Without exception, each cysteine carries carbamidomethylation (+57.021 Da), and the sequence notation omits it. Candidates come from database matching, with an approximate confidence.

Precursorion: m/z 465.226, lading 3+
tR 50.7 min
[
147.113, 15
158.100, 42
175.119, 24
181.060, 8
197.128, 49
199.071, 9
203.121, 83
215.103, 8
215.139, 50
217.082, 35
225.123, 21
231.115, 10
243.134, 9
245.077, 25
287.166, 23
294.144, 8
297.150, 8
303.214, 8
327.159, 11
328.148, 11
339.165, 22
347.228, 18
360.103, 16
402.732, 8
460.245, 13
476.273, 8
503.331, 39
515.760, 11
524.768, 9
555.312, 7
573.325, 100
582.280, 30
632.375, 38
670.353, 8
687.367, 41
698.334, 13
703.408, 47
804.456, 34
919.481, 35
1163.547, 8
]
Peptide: MVDEDTAESIKR - 99%
Modifications: none | Chemical formula: C56H96N16O23S | Theoretical neutral mass: 1392.6555 Da | Explained intensity: 51% | Bonds covered: 9 of 11 | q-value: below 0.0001
Explained peaks:
175.12 y1
199.07 internal DT-18
203.12 a2
215.10 internal VD
217.08 internal DT
231.12 b2
245.08 internal DE
303.21 y2
360.10 internal DED
402.73 y7^2+
460.25 y8^2+
503.33 y4
515.76 y9-18^2+
524.77 y9^2+
582.28 y10^2+
632.38 y5
703.41 y6
804.46 y7
919.48 y8
1163.55 y10
Apparently also in the isolation window: ELNPETVK, 2+, precursor 465.25. Ions: y1 147.11, b2 243.13, y3 347.23, y4 476.27, y5 573.33, y6 687.37

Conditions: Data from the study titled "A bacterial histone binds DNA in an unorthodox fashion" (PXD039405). Experimental condition: organism: Bdellovibrio bacteriovorus; material: cells; extract: whole cell extract; method: Q Exactive, HCD, 120 min gradient. The enzyme used for digestion was trypsin. Ions fragmented via HCD.